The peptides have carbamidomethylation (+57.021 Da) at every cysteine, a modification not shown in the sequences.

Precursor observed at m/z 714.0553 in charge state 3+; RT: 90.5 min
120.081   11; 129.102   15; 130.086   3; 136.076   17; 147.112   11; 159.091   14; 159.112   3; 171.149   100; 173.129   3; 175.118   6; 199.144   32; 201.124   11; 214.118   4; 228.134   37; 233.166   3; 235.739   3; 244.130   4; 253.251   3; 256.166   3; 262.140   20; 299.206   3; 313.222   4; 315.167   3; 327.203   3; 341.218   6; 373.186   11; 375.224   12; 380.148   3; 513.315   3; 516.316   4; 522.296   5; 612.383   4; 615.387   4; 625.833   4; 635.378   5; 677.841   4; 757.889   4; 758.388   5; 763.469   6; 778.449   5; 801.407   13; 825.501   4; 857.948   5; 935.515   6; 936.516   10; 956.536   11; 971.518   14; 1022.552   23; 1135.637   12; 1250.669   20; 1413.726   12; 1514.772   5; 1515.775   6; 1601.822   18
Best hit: VVGGLLSTYDLSGDKLFLDK [99%]
Mods: none; Formula: C98H158N22O31; Intensity explained: 82%; Bonds covered: 16 of 19; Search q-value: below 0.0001; Protein's organism: Solanum lycopersicum; Observed mass: 2139.144 Da
Peak identities:
120.081   11 [Imm-F]; 129.102   15 [y1-H2O]; 130.086   3 [y1-NH3]; 136.076   17 [Imm-Y]; 147.112   11 [y1]; 159.091   14 [unassigned]; 159.112   3 [unassigned]; 171.149   100 [a2]; 173.129   3 [int(LS-CO)]; 175.118   6 [unassigned]; 199.144   32 [b2]; 201.124   11 [int(LS)]; 214.118   4 [int(VGG)]; 228.134   37 [int(GGL)]; 233.166   3 [unassigned]; 235.739   3 [unassigned]; 244.130   4 [y2-H2O]; 253.251   3 [unassigned]; 256.166   3 [b3]; 262.140   20 [y2]; 299.206   3 [unassigned]; 313.222   4 [unassigned]; 315.167   3 [unassigned]; 327.203   3 [int(VGGL)]; 341.218   6 [int(GGLL)]; 373.186   11 [unassigned]; 375.224   12 [y3]; 380.148   3 [int(TYD)]; 513.315   3 [unassigned]; 516.316   4 [unassigned]; 522.296   5 [y4]; 612.383   4 [unassigned]; 615.387   4 [unassigned]; 625.833   4 [y11(2+)]; 635.378   5 [y5]; 677.841   4 [unassigned]; 757.889   4 [y13(2+)]; 758.388   5 [y13(2+)+i]; 763.469   6 [y6]; 778.449   5 [unassigned]; 801.407   13 [y14(2+)]; 825.501   4 [unassigned]; 857.948   5 [y15(2+)]; 935.515   6 [y8]; 936.516   10 [unassigned]; 956.536   11 [unassigned]; 971.518   14 [y18(2+)]; 1022.552   23 [y9]; 1135.637   12 [y10]; 1250.669   20 [y11]; 1413.726   12 [y12]; 1514.772   5 [y13]; 1515.775   6 [y13+i]; 1601.822   18 [y14]

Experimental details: Derived from Solanum lycopersicum. Recorded for this sample: strain: Micro-Tom; material: stamens from 10 mm floral buds. The protease used was trypsin. Which instrument? Q Exactive.